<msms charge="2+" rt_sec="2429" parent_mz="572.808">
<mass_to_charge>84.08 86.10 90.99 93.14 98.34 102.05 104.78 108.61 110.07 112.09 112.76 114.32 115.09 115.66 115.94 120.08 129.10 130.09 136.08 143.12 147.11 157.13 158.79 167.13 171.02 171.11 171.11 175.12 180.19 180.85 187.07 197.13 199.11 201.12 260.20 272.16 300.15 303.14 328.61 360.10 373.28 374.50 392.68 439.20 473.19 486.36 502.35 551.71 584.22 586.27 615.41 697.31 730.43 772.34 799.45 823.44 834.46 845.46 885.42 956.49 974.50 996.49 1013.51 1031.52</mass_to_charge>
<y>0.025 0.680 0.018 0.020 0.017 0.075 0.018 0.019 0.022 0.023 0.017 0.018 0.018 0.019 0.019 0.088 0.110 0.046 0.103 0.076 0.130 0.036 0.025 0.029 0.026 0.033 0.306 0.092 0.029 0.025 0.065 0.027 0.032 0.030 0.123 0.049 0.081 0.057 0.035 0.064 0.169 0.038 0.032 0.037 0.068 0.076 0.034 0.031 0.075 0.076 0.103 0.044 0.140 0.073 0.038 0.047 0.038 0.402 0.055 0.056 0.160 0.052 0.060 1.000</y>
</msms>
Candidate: IGEN(deam)DEILLK, confident, 99%
Formula: C50H85N11O19; Precursor neutral mass: 1143.601 Da; Residues the ladder does not order: none
Assigned peaks: Imm-K-17 (84.08), Imm-L/I (86.10), Imm-E (102.05), y1-18 (129.10), y1-17 (130.09), a2 (143.12), y1 (147.11), b2 (171.11), internal GE (187.07), y2 (260.20), a3 (272.16), b3 (300.15), internal EN(deam)D (360.10), y3 (373.28), internal N(deam)DEI (473.19), y4 (486.36), y5 (615.41), y6 (730.43), b7 (772.34), y7 (845.46), b8 (885.42), y8-18 (956.49), y8 (974.50), y9-18 (1013.51), y9 (1031.52)

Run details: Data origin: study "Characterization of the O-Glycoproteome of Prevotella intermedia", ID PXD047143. Sampled organism(s): Prevotella intermedia ATCC 25611 = DSM 20706. Protease for the digest: trypsin. The mass spectrometer used for acquisition was Orbitrap Fusion Lumos.